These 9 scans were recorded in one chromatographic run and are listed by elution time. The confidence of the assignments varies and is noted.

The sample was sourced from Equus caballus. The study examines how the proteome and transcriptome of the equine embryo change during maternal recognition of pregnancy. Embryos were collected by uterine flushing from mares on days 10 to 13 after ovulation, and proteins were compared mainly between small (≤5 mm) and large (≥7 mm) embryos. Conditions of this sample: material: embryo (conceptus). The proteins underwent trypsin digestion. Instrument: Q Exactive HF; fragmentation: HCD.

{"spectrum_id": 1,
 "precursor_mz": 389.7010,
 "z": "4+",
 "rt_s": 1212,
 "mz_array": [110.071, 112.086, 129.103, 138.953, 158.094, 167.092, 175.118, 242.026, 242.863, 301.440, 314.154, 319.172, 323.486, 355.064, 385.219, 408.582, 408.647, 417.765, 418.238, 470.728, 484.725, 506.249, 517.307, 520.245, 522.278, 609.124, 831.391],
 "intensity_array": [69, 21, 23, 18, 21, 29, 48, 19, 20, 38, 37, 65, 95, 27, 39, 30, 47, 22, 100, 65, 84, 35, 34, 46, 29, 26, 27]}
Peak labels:
175.118 → y1 +R
319.172 → y3 +SG
418.238 → y4 +V
517.307 → y5 +V
385.219 → b3 +RVE
522.278 → b4 +H
831.391 → b6 +H(+57.02)D
484.725 → b7++ +H
323.486 → b7+++
520.245 → b8++ +A
158.094 → y1-NH3
110.071 → imm(H)
112.086 → imm(R-NH3)
Peptide candidates:
#1 RVEHH(+57.02)DHAVVSGR (prob. 35%)
#2 RVEHHD(+57.02)HAVVSGR (prob. 20%)
#3 RVEHHDH(+57.02)AVVSGR (prob. 15%)
#4 other (prob. 30%)
These differ only in where the modification sits.

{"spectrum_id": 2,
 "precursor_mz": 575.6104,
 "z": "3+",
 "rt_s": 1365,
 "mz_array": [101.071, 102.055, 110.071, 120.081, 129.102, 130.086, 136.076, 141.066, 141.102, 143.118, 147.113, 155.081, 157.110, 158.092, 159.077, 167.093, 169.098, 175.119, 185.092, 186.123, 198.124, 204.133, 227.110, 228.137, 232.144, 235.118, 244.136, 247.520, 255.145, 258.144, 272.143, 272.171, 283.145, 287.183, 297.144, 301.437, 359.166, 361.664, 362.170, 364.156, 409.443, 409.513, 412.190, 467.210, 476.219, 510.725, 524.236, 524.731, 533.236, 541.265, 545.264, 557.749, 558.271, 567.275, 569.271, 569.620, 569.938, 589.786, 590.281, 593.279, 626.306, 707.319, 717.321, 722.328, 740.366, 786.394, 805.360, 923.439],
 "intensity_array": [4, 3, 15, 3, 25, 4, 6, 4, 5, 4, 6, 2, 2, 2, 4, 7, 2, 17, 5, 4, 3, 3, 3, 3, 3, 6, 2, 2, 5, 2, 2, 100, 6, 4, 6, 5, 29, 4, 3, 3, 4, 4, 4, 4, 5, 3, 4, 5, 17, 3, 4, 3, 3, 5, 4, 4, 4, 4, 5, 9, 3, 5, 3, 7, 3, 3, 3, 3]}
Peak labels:
175.119 → y1 +R
272.171 → y2 +P
545.264 → y5 +ASD
359.166 → b3 +SRD
593.279 → b5 +PH
297.144 → b5++
722.328 → b6 +E
361.664 → b6++
412.190 → b7++ +T
476.219 → b8++ +Q
533.236 → b9++ +N
589.786 → b10++ +L
157.110 → y1-H2O
158.092 → y1-NH3
255.145 → y2-NH3
227.110 → b2-NH3
805.360 → b7-H2O
467.210 → b8-H2O++
524.236 → b9-H2O++
524.731 → b9-NH3++
717.321 → b13-H2O++
569.271 → parent-NH3+++
141.066 → int(AS-H2O)
159.077 → int(AS)
228.137 → int(NL)
235.118 → int(PH)
101.071 → imm(Q)
102.055 → imm(E)
110.071 → imm(H)
Peptide candidates:
#1 SRDPHETQNLASDPR at M+2 (prob. 99%)

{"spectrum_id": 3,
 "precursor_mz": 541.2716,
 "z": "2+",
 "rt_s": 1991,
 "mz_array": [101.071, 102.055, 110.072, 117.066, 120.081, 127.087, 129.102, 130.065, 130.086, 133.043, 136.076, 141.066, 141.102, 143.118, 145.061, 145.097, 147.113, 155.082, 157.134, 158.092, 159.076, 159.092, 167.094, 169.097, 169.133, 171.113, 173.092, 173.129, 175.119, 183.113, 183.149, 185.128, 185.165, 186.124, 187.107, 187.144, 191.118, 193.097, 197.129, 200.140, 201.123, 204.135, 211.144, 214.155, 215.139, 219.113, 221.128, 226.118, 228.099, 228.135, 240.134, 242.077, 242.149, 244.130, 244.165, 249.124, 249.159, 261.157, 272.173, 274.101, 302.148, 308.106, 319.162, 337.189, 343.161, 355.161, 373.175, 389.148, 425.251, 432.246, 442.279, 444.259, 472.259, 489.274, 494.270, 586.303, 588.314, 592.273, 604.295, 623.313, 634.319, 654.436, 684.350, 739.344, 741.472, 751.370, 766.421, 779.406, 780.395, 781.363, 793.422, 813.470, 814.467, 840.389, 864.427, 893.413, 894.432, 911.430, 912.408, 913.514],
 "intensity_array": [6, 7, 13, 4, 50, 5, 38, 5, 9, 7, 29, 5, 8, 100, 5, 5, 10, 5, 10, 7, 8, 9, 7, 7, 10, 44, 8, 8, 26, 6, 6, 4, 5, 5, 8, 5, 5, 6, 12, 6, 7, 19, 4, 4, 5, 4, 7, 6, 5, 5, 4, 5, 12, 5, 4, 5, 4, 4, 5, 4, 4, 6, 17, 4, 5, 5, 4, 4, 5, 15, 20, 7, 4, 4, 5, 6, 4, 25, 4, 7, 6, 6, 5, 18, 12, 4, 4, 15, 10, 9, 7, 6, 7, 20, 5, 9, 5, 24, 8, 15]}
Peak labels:
147.113 → y1 +K
319.162 → y2 +D(+57.02)
432.246 → y3 +L
592.273 → y4 +C(+57.02)
739.344 → y5 +F
840.389 → y6 +T
911.430 → y7 +A
171.113 → b2 +GL
242.149 → b3 +A
129.102 → y1-H2O
130.086 → y1-NH3
893.413 → y7-H2O
472.259 → b5-H2O
143.118 → a2
214.155 → a3
120.081 → imm(F)
133.043 → imm(C(cam))
Peptide candidates:
#1 GLATFC(+57.02)LD(+57.02)K (prob. 70%)
#2 GLATFC(+57.02)LDK(+57.02) (prob. 5%)
#3 other (prob. 25%)
These differ only in where the modification sits.

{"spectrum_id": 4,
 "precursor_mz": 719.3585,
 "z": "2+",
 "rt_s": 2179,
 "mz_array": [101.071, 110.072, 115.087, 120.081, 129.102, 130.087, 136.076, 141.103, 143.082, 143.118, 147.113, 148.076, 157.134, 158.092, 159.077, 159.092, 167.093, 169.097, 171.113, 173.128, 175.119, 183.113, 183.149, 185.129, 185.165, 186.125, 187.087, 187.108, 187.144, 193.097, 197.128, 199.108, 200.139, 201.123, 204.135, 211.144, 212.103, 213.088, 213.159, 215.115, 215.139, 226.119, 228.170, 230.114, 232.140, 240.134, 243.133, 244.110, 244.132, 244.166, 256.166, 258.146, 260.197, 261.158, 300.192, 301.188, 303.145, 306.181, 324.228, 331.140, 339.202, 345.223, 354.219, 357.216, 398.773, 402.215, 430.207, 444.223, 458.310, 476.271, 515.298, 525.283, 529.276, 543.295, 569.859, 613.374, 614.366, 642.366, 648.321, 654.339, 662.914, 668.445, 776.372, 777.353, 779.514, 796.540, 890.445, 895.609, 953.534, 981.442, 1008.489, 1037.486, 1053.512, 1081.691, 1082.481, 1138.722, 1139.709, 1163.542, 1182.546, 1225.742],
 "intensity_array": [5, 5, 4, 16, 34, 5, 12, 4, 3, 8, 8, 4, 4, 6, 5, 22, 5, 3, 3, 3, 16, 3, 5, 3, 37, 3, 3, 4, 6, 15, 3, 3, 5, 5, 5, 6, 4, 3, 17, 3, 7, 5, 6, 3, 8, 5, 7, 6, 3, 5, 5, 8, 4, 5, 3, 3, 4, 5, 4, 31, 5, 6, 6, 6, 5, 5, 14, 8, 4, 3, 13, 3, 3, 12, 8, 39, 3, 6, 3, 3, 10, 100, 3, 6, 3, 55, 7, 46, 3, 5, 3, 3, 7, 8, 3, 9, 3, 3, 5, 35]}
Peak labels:
147.113 → y1 +K
260.197 → y2 +L
476.271 → y4 +TD
648.321 → y5 +D(+57.02)
777.353 → y6 +E
890.445 → y7 +L
1053.512 → y8 +Y
1182.546 → y9 +E
143.082 → b2 +AA
256.166 → b3 +L
129.102 → y1-H2O
130.087 → y1-NH3
357.216 → y3-H2O
115.087 → a2
228.170 → a3
136.076 → imm(Y)
Peptide candidates:
#1 AALEYLED(+57.02)TDLK (prob. 30%)
#2 AALEYLE(+57.02)DTDLK (prob. 10%)
#3 other (prob. 60%)
These differ only in where the modification sits.

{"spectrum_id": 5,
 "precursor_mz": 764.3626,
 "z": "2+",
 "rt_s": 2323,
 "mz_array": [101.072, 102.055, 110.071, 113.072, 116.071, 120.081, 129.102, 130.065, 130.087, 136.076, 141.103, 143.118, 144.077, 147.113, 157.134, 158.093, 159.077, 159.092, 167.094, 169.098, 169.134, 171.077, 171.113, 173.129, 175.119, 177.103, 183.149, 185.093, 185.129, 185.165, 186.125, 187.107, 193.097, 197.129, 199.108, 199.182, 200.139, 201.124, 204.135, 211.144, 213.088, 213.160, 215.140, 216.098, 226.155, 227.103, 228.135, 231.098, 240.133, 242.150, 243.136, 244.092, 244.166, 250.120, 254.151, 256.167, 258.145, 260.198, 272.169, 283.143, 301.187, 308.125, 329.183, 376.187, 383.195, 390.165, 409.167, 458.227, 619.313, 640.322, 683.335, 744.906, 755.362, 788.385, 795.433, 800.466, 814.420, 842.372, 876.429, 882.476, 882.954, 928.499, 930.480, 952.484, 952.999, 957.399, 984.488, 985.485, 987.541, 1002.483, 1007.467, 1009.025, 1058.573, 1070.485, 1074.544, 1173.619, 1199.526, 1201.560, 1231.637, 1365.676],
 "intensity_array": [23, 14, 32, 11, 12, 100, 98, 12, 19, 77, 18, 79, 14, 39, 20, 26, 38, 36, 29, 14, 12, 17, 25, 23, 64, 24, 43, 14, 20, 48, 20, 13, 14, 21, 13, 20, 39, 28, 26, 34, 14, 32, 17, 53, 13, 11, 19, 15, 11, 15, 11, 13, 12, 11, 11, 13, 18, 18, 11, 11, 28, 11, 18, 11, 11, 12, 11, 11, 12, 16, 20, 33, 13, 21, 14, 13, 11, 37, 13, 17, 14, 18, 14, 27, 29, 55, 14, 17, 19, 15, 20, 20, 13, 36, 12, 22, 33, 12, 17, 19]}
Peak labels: no ion series assigned
Peptide candidates: unassigned

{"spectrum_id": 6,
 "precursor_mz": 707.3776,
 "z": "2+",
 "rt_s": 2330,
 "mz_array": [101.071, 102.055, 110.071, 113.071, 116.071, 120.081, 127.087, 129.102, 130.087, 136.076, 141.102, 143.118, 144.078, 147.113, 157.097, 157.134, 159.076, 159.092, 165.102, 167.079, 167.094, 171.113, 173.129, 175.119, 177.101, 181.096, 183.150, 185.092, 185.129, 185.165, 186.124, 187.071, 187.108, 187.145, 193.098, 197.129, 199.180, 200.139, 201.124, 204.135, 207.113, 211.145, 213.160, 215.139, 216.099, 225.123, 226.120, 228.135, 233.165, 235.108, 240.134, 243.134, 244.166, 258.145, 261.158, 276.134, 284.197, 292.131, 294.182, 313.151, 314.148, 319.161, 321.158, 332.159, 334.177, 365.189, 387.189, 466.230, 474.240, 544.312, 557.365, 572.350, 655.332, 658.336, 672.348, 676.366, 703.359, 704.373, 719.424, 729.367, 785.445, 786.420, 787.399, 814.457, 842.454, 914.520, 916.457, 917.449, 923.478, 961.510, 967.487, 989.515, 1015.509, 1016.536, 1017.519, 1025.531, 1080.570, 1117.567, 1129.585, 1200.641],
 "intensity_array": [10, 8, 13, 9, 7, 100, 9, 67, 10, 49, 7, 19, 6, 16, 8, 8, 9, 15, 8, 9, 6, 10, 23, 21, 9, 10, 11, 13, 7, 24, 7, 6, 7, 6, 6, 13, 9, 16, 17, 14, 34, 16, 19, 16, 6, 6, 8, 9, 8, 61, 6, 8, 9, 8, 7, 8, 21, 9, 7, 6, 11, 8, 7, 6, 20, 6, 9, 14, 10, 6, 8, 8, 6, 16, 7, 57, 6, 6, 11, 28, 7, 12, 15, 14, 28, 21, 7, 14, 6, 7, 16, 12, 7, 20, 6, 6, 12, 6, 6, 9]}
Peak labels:
147.113 → y1 +K
319.161 → y2 +D(+57.02)
466.230 → y3 +F
676.366 → y5 +PL
967.487 → y7 +YQ
1080.570 → y8 +L
235.108 → b2 +YA
334.177 → b3 +V
129.102 → y1-H2O
130.087 → y1-NH3
786.420 → y6-H2O
787.399 → y6-NH3
207.113 → a2
284.197 → int(AVL)
101.071 → imm(Q)
120.081 → imm(F)
136.076 → imm(Y)
Peptide candidates:
#1 YAVLYQPLFD(+57.02)K (prob. 75%)
#2 other (prob. 25%)

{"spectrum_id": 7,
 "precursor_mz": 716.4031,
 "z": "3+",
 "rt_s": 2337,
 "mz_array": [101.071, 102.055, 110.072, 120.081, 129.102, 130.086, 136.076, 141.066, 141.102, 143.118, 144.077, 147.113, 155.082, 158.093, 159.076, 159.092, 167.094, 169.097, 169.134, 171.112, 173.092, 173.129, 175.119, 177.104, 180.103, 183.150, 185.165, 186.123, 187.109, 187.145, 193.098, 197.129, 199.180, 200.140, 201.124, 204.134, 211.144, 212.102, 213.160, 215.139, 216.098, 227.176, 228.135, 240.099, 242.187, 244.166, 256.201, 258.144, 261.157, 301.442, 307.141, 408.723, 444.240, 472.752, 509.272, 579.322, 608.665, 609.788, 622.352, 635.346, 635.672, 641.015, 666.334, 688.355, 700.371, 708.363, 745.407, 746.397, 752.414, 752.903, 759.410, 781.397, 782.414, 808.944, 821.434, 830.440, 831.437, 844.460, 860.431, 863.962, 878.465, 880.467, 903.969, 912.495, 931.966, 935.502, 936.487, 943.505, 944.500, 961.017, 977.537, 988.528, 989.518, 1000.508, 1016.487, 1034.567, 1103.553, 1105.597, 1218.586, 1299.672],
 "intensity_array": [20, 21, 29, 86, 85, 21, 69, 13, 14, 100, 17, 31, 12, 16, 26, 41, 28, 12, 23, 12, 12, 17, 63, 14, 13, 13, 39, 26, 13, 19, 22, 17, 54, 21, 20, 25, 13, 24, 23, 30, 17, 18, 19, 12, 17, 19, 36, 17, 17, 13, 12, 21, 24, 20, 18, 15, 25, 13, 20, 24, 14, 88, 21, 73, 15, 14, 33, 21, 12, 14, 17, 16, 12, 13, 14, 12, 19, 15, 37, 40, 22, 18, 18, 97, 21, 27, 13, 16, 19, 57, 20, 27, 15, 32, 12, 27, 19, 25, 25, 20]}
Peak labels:
175.119 → y1 +R
878.465 → y7
977.537 → y8 +V
1105.597 → y9 +Q
1299.672 → y10 +H(+57.02)
863.962 → y15++
912.495 → y16++ +P
608.665 → y16+++
961.017 → y17++ +P
641.015 → y17+++
227.176 → b2 +II
622.352 → b7
158.093 → y1-NH3
903.969 → y16-NH3++
199.180 → a2
258.144 → int(SGI)
509.272 → int(PPGSGI)
101.071 → imm(Q)
102.055 → imm(E)
110.072 → imm(H)
136.076 → imm(Y)
Peptide candidates:
#1 IIPPGSGIIH(+57.02)QVNLEYLAR (prob. 30%)
#2 IIPPGSGIIHQVNLE(+57.02)YLAR (prob. 20%)
#3 other (prob. 50%)
These differ only in where the modification sits.

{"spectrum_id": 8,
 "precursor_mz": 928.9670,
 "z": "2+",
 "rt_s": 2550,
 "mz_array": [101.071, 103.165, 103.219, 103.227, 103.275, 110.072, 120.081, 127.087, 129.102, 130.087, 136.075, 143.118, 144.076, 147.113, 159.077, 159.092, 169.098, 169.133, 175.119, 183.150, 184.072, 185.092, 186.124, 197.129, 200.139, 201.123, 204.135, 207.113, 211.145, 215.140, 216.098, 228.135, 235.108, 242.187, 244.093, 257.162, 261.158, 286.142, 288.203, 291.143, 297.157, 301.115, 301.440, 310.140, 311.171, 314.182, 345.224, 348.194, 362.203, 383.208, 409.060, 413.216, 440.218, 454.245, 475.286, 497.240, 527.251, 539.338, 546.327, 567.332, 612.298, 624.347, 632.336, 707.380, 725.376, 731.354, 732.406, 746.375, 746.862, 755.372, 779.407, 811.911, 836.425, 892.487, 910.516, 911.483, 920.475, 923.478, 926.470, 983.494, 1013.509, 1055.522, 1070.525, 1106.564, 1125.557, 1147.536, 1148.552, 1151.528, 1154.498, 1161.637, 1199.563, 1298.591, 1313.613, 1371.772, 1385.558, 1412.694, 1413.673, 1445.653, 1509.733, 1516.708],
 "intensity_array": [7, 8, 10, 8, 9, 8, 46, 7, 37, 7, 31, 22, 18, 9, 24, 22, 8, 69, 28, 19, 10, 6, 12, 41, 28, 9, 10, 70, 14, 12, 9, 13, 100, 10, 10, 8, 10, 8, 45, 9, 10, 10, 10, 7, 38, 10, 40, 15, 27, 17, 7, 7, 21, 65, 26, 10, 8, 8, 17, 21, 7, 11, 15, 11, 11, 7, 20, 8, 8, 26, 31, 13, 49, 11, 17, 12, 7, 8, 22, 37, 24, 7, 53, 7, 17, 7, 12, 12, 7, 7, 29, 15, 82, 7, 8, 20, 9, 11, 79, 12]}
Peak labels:
175.119 → y1 +R
288.203 → y2 +L
632.336 → y5 +TAD(+57.02)
779.407 → y6 +F
836.425 → y7 +G
983.494 → y8 +F
1070.525 → y9 +S
1199.563 → y10 +E
1313.613 → y11 +N
1509.733 → y13 +PV
755.372 → y13++
811.911 → y14++ +L
235.108 → b2 +AY
348.194 → b3 +L
527.251 → y9-NH3++
746.862 → y13-NH3++
207.113 → a2
169.133 → int(PV-CO)
183.150 → int(LP-CO)
197.129 → int(PV)
211.145 → int(LP)
216.098 → int(NE-CO)
244.093 → int(NE)
286.142 → int(D(+57.02)L)
311.171 → int(PVN)
120.081 → imm(F)
136.075 → imm(Y)
Peptide candidates:
#1 AYLPVNESFGFTAD(+57.02)LR (prob. 70%)
#2 other (prob. 30%)

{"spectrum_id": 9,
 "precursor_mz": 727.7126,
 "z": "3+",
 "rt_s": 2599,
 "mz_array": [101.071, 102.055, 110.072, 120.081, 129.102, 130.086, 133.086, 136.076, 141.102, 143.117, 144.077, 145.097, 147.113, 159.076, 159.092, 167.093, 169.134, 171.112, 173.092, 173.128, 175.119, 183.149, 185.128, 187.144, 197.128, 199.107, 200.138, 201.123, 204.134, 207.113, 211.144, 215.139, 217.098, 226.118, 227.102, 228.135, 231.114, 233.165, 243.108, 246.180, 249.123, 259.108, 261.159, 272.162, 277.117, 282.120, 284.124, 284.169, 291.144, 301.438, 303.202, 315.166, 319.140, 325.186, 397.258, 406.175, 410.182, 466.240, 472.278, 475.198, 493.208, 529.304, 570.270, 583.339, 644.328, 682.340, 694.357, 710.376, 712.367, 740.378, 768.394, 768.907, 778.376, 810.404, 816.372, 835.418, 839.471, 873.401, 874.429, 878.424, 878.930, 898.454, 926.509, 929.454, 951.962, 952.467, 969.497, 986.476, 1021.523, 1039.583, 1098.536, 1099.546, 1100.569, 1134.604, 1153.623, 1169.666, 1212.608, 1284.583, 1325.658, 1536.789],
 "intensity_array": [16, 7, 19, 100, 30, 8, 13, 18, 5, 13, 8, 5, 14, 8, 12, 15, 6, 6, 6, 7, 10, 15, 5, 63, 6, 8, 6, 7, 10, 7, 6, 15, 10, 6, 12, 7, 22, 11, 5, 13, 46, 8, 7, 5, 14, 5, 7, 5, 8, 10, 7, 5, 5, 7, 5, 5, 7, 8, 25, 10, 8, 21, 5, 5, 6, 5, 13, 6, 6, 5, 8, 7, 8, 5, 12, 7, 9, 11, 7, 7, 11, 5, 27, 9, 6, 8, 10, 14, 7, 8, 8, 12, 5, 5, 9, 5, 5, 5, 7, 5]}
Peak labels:
147.113 → y1 +K
284.169 → y2 +H
397.258 → y3 +L
583.339 → y4 +W
712.367 → y5 +E
898.454 → y6 +W
969.497 → y7 +A
1098.536 → y8 +E
1325.658 → y10 +NL
768.394 → y12++ +PI
215.139 → b2 +TL
272.162 → b3 +G
644.328 → b7
129.102 → y1-H2O
130.086 → y1-NH3
694.357 → y5-H2O
952.467 → y7-NH3
197.128 → b2-H2O
187.144 → a2
284.124 → int(GEP)
325.186 → int(PIN)
102.055 → imm(E)
110.072 → imm(H)
159.092 → imm(W)
1099.546 → y8 M+1
Peptide candidates:
#1 TLGSVGEPINLEAWEWLHK at M+2 (prob. 98%)